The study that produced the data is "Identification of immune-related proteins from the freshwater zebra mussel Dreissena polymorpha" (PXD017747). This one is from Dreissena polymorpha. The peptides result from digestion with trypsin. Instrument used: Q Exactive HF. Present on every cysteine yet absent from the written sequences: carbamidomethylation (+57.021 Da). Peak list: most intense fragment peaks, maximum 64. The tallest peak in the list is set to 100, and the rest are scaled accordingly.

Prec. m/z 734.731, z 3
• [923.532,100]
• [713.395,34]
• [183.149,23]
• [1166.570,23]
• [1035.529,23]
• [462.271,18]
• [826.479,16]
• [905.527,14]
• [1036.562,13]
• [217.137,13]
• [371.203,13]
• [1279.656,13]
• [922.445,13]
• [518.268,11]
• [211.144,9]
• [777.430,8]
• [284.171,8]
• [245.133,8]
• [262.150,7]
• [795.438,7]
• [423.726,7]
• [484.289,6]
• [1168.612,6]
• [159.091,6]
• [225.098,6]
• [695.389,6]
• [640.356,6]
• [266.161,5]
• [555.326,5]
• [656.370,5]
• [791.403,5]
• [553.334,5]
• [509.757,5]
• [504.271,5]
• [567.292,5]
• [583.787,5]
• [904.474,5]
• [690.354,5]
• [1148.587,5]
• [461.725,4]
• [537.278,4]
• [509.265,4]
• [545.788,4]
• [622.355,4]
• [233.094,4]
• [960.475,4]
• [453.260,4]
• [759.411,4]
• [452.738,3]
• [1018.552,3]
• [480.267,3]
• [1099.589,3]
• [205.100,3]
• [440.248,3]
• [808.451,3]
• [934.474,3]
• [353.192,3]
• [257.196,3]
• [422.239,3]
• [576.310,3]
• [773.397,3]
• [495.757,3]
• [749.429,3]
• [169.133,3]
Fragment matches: y2 +HK = 284.171; y3 +S = 371.203; y4 +L = 484.289; y5 +A = 555.326; y6 +T = 656.370; y7 +G = 713.395; y8 +L = 826.479; y9 +P = 923.532; y9++ = 462.271; b2 +KK = 257.196; b5 +GDF = 576.310; b6 +N = 690.354; b7 +T = 791.403; b8 +M = 922.445; b8++ = 461.725; b9 +L = 1035.529; b9++ = 518.268; b10 +M = 1166.570; b10++ = 583.787; b11 +L = 1279.656; y2-H2O = 266.161; y3-H2O = 353.192; y7-H2O = 695.389; y9-H2O = 905.527; y9-H2O++ = 453.260; b7-H2O = 773.397; b9-H2O++ = 509.265; b9-NH3++ = 509.757; LP-CO internal = 183.149; TM-CO internal = 205.100; LP internal = 211.144; ML-CO internal = 217.137; SH internal = 225.098; TM internal = 233.094; ML internal = 245.133; PLGTA internal = 440.248; PLGTAL internal = 553.334
Sequences that fit:
1. KKGDFNTMLMLPLGTALSHK: confident, 99%
Modified residues: none | Formula: C98H164N26O27S2 | Matched intensity: 77% | Backbone bonds with an ion: 15 of 19 | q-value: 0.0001 | Source protein: Vitellogenin domain-containing protein (DPMN_192633, A0A9D4BFA6) | Location: 451-470 | Measured neutral mass: 2201.171 Da | Order not shown by the fragments: G3-F5, H19-K20